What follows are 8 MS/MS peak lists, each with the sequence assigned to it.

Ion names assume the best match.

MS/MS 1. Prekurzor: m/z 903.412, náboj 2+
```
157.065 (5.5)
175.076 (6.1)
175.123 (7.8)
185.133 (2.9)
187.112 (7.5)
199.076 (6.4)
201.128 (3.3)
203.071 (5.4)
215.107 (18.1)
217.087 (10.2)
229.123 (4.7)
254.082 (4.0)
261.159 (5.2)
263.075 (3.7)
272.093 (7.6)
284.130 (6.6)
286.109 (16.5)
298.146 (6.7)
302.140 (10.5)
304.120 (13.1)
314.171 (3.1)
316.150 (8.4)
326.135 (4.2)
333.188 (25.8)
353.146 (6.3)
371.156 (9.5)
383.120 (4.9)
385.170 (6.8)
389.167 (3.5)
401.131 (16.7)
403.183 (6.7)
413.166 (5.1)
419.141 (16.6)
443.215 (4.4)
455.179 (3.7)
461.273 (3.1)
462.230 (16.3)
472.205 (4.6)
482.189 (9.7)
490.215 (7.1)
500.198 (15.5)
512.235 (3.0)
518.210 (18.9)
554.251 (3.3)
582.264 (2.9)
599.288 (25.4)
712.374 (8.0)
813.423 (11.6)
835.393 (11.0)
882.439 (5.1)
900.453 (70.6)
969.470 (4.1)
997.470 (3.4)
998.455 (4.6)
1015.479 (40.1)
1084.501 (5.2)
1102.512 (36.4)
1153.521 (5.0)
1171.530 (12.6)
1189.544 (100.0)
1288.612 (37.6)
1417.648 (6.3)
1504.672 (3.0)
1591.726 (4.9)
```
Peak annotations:
1189.544	y11
900.453	y8
1015.479	y9
1288.612	y12
1102.512	y10
333.188	y3
599.288	y5
518.210	b5
419.141	internal-DSSE
462.230	y4
500.198	b5-H2O
1171.530	y11-H2O
813.423	y7
371.156	b4-H2O
316.150	internal-SEV
712.374	y6
490.215	a5
403.183	internal-SSEV
1417.648	y13
1084.501	y10-H2O
882.439	y8-H2O
1591.726	y15
998.455	y9-NH3
389.167	b4
997.470	y9-H2O
582.264	y5-NH3
Leading candidate: VDSSEVSSN[+0.9840]STLHEGTR, 99%
Mods: deamidation on N9
Elemental formula: C71H116N22O33
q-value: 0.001
Order not fixed by the main ion series: V1-D2, G15-R17

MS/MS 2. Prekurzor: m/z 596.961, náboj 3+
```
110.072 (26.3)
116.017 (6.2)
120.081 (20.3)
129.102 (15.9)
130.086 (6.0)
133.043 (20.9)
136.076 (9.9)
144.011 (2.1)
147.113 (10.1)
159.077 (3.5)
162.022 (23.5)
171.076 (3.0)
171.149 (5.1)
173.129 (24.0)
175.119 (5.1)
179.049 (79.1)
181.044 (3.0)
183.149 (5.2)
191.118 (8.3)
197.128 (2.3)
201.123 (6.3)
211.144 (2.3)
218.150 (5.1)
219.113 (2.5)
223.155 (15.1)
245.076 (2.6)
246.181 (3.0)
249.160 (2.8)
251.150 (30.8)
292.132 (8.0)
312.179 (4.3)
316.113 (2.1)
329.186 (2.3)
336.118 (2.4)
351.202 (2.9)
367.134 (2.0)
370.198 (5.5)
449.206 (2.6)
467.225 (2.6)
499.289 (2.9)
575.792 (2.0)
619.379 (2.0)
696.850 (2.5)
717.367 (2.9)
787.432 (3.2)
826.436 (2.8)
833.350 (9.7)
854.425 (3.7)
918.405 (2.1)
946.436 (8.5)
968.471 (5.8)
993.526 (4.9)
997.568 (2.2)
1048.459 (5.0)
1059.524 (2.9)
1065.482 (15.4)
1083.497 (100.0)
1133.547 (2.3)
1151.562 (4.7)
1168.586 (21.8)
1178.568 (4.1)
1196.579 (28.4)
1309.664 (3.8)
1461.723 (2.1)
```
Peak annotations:
1083.497	b9
179.049	y1
251.150	b2
1196.579	b10
110.072	Imm-H
173.129	internal-SL-CO
1168.586	a10
133.043	Imm-C(cam)
1065.482	b9-H2O
223.155	a2
292.132	y2
201.123	internal-SL
968.471	b8
370.198	b3-H2O
1178.568	b10-H2O
1309.664	b11
854.425	b7
717.367	b6
826.436	a7
467.225	internal-HTLD
696.850	b12-H2O++
367.134	internal-DHN
Leading candidate: HLHTLDHNDIITSLC[+57.0215], 99%
Mods: carbamidomethylation on C15
Elemental formula: C76H121N23O25S
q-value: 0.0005
Order not fixed by the main ion series: H1-L2, H3-D6, T12-S13

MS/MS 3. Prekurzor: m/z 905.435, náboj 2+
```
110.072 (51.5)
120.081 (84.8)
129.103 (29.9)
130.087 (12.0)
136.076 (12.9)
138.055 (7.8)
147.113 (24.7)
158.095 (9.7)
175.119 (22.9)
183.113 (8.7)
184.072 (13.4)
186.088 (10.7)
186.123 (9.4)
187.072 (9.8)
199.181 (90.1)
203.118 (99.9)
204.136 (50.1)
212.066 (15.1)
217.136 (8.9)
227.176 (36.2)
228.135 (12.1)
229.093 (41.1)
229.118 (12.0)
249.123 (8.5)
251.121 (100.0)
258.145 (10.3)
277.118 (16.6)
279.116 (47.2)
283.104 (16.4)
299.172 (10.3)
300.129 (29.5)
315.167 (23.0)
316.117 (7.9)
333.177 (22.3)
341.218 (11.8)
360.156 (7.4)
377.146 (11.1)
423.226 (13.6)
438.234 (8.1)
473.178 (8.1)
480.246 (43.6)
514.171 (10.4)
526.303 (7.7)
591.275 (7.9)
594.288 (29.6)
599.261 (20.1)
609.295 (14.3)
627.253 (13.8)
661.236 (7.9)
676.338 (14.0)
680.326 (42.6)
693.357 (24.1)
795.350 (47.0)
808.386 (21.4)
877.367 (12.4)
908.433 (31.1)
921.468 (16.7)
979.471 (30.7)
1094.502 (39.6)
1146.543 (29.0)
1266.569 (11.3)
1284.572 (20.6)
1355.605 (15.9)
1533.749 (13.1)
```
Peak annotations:
199.181	a2
120.081	Imm-F
204.136	y2
795.350	y7
480.246	y4
680.326	y6
229.093	internal-NN
1094.502	y10
227.176	b2
908.433	y8
979.471	y9
129.103	y1-H2O
300.129	internal-NNA
147.113	y1
315.167	y3-H2O
333.177	y3
1284.572	y11
277.118	internal-EF
1355.605	y12
609.295	y5
228.135	internal-IN
130.087	y1-NH3
229.118	internal-LD
341.218	b3
1266.569	y11-H2O
377.146	internal-AW[+3.9949]D
186.088	internal-NA
187.072	internal-DA
186.123	y2-H2O
249.123	internal-EF-CO
438.234	b4-NH3
591.275	y5-H2O
526.303	b5
Leading candidate: LINNAW[+3.9949]DALDAEFEGK, 90%
Mods: oxidation to kynurenine on W6
Elemental formula: C80H120N20O28
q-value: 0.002
Order not fixed by the main ion series: none

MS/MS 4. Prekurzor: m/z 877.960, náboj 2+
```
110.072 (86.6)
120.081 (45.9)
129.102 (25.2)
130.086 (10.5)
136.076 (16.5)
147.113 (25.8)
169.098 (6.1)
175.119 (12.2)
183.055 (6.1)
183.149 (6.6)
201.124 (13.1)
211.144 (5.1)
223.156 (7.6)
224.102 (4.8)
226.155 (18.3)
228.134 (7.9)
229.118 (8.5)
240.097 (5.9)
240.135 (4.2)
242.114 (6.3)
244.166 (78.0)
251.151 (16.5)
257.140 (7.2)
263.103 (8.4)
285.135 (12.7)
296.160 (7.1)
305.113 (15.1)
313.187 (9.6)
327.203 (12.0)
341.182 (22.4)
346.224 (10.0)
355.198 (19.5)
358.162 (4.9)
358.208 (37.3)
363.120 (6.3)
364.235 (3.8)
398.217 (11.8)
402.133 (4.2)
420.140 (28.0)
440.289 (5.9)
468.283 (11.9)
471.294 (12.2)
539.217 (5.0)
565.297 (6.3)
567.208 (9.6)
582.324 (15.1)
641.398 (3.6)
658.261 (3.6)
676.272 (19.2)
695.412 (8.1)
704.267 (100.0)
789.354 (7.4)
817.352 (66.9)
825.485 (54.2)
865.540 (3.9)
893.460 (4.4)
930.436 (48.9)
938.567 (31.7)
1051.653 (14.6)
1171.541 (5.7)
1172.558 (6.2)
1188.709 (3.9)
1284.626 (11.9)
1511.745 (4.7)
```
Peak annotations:
704.267	b5
110.072	Imm-H
244.166	y2
817.352	b6
825.485	y8
930.436	b7
120.081	Imm-F
358.208	y3
938.567	y9
420.140	b3
147.113	y1
129.102	y1-H2O
341.182	y3-NH3
355.198	internal-LPSG
676.272	a5
226.155	y2-H2O
251.151	internal-HL
582.324	internal-PSGIIN
305.113	b2
1051.653	y10
285.135	internal-FH
471.294	y4
468.283	internal-PSGII
1284.626	b11
398.217	internal-FHL
130.086	y1-NH3
567.208	b4
263.103	internal-FD
228.134	internal-IN
223.156	internal-HL-CO
789.354	a6
257.140	internal-FH-CO
183.149	internal-LP-CO
242.114	internal-PSG
1171.541	b10
211.144	internal-LP
539.217	a4
224.102	internal-PSG-H2O
1511.745	b13
402.133	b3-H2O
1188.709	y11
364.235	internal-HLL
641.398	y6
Leading candidate: [+27.9949]-EFDFHLLPSGIINPK, 90%
Mods: formylation on the N-terminus
Elemental formula: C83H123N19O23
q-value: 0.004
Order not fixed by the main ion series: E1-F2, P8-S9

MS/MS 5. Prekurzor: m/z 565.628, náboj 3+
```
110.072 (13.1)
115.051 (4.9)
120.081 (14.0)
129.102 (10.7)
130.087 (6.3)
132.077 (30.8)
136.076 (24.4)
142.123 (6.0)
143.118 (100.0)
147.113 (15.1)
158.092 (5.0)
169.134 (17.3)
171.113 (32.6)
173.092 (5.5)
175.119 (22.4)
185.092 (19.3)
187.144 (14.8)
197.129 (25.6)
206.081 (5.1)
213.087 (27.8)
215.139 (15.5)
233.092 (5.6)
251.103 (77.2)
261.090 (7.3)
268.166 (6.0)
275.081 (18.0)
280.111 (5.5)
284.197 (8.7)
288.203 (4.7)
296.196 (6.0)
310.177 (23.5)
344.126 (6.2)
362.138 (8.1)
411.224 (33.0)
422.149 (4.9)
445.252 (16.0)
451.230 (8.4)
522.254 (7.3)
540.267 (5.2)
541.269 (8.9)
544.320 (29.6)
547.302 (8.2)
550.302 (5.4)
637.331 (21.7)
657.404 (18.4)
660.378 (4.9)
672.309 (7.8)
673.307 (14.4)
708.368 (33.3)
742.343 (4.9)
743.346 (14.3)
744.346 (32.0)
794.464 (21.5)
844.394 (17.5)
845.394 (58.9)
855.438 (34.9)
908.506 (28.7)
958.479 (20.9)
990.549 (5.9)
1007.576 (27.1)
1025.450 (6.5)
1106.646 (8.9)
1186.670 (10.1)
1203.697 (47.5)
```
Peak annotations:
251.103	a2
1203.697	y11
411.224	internal-DPVV
544.320	y5
908.506	y8
1007.576	y9
136.076	Imm-Y
175.119	y1
794.464	y7
657.404	y6
445.252	y4
110.072	Imm-H
1186.670	y11-NH3
1106.646	y10
284.197	internal-LVA
547.302	internal-PVVNH
261.090	b2-H2O
296.196	internal-PVV
990.549	y9-NH3
158.092	y1-NH3
Leading candidate: DYPDPVVNHLVAAQR as its M+1 isotope, 99%
Mods: none
Elemental formula: C75H116N22O23
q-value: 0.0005
Order not fixed by the main ion series: D1-D4, A12-Q14

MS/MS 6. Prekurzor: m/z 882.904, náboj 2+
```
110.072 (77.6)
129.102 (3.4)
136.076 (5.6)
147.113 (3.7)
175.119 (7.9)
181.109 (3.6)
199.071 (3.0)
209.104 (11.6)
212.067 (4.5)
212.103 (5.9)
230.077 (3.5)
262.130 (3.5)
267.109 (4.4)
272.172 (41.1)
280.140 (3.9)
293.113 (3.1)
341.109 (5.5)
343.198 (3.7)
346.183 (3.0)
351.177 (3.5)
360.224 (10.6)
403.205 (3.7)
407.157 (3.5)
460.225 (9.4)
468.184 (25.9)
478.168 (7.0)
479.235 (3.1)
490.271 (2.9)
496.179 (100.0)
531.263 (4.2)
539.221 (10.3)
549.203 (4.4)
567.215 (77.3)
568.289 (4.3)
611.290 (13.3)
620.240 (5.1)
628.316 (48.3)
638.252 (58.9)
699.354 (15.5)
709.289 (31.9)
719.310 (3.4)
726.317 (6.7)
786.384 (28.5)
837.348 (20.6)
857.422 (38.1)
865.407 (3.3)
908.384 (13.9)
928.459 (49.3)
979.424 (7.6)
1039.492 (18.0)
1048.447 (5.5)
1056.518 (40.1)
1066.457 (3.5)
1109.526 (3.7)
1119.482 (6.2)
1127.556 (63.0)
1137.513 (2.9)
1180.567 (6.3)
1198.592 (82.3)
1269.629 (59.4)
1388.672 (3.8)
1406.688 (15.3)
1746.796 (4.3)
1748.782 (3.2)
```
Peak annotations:
496.179	b5
1198.592	y15
110.072	Imm-H
567.215	b6
1127.556	y14
1269.629	y16
638.252	b7
928.459	y12
628.316	y8
1056.518	y13
857.422	y11
709.289	b8
786.384	y10
468.184	a5
837.348	b9
1039.492	y13-NH3
699.354	y9
1406.688	y17
908.384	b10
611.290	y8-NH3
209.104	internal-HA
539.221	a6
460.225	y6
175.119	y1
979.424	b11
478.168	b5-H2O
1119.482	b13-H2O
1048.447	b12-H2O
341.109	b4-H2O
620.240	b7-H2O
212.067	b3-H2O
267.109	internal-EH
549.203	b6-H2O
531.263	y7
280.140	internal-HAA
1388.672	y17-H2O
403.205	y5
181.109	internal-HA-CO
230.077	b3
1066.457	b12
351.177	internal-HAAA
346.183	y4
Leading candidate: [+27.9949]-GGSEHAAAQAASAPAGGGGGR, 85%; else something else, 15%
Mods: formylation on the N-terminus
Elemental formula: C69H109N27O28
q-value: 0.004
Order not fixed by the main ion series: G1-S3

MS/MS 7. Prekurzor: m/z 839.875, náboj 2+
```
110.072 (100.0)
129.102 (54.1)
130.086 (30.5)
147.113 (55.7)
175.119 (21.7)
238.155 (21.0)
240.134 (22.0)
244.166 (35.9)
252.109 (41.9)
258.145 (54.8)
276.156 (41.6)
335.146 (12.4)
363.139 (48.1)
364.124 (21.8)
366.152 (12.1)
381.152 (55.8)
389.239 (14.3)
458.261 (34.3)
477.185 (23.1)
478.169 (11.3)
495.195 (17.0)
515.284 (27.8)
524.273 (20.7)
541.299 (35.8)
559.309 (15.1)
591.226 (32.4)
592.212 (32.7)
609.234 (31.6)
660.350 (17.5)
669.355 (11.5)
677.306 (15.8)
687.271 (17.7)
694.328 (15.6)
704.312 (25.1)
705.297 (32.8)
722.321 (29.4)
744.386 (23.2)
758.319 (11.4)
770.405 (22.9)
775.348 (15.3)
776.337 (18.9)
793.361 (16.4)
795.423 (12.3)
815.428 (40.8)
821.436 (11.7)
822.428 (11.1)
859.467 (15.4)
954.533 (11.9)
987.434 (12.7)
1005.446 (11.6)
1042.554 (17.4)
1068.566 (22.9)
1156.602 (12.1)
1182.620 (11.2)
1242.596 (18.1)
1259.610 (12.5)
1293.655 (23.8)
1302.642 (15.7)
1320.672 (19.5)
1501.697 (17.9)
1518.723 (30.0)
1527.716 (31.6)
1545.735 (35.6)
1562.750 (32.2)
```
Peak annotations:
110.072	Imm-H
381.152	b3
147.113	y1
258.145	y2-H2O
129.102	y1-H2O
363.139	b3-H2O
252.109	internal-NH
276.156	y2
458.261	y4-H3PO4
705.297	b6-NH3
592.212	b5-NH3
591.226	b5-H2O
609.234	b5
130.086	y1-NH3
722.321	b6
704.312	b6-H2O
477.185	b4-H2O
364.124	b3-NH3
776.337	b7-NH3
495.195	b4
793.361	b7
694.328	a6
775.348	y13++
559.309	y5-H3PO4
389.239	y3
366.152	internal-NHN
1005.446	b9-NH3
478.169	b4-NH3
Leading candidate: ENHNNIATQTS[+79.9663]IEK, 85%; else ENHNNIATQT[+79.9663]SIEK, 10%
The peaks do not settle the modification site.
Mods: phosphorylation on S11
Elemental formula: C65H108N21O29P
Order not fixed by the main ion series: N2-H3, T8-S11

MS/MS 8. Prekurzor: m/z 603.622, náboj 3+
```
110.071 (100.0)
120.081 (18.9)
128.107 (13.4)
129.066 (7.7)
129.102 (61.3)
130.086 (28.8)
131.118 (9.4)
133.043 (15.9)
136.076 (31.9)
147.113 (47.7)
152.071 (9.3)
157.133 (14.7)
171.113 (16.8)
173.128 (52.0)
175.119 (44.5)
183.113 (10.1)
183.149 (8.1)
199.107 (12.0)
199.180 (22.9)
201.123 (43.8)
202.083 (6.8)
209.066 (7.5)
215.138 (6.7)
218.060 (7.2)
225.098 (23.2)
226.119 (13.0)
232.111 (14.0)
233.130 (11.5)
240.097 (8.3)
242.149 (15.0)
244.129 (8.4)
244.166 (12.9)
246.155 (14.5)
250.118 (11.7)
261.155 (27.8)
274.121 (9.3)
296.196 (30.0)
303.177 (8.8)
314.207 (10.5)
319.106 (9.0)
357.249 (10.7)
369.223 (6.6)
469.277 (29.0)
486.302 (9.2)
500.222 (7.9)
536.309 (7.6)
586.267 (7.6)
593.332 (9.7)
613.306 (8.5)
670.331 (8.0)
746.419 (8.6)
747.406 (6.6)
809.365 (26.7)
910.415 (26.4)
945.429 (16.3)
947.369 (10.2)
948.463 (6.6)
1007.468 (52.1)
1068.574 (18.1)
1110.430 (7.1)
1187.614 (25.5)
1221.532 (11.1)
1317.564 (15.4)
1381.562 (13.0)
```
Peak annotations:
110.071	Imm-H
129.102	y1-H2O
173.128	a2
147.113	y1
201.123	b2
296.196	b3-H2O
130.086	y1-NH3
261.155	y2
133.043	Imm-C(cam)
1317.564	y12-CH4SO
1381.562	y12
1221.532	y11
314.207	b3
183.113	b2-H2O
319.106	internal-C[+57.0215]GT
244.129	y2-NH3
Leading candidate: LSLIC[+57.0215]GTSTC[+57.0215]HM[+15.9949]AVNK as its M+1 isotope, 90%
Mods: carbamidomethylation on C5, carbamidomethylation on C10 and oxidation on M12
Elemental formula: C73H126N22O25S3
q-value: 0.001
Order not fixed by the main ion series: L1-S2, G6-V14

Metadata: Species listed for the study: Spodoptera frugiperda and Trichoplusia ni. Protease for the digest: trypsin. Fragment m/z values are singly charged equivalents where a charge could be assigned, and as recorded otherwise.